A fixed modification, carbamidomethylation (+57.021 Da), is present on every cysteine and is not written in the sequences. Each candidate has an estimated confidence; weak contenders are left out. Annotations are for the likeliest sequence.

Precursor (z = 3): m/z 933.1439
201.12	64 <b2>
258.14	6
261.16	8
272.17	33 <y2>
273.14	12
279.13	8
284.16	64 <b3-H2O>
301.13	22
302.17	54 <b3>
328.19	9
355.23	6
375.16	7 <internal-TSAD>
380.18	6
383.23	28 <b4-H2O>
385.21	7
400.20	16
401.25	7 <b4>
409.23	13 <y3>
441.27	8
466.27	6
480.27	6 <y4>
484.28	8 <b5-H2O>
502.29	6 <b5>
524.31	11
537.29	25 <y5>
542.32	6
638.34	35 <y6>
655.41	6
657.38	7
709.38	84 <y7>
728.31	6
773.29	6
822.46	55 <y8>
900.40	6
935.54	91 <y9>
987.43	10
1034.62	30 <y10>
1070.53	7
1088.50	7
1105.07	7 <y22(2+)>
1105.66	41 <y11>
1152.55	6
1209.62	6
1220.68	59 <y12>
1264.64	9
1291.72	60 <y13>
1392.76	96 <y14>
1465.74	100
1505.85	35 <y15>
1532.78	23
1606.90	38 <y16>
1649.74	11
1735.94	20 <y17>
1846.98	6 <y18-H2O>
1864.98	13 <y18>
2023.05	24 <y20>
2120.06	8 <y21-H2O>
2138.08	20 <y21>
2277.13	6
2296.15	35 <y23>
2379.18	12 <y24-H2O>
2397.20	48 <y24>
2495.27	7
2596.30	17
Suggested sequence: TVTVTSADGTEETLTADAVLIATGAHPR - 99%
Error: -1.5 ppm; Backbone bonds with an ion: 24 of 27; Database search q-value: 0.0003; Protein: NAD(P)H dehydrogenase (Quinone) (lpdA, A0ABY3Z1J6); Residues: 162-189; Organism: Streptomyces rimosus; Precursor neutral mass: 2796.410 Da

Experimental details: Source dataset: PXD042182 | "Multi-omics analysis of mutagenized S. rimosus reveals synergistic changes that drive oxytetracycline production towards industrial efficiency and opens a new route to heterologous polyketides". Sample organism: Streptomyces rimosus subsp. rimosus. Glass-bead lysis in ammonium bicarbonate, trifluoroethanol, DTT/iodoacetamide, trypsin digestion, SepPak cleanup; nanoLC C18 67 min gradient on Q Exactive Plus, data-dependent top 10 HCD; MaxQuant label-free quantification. Recorded for this sample: material: cells. For digestion, trypsin was used. Charge deconvolution was applied to those fragments whose charge was readable.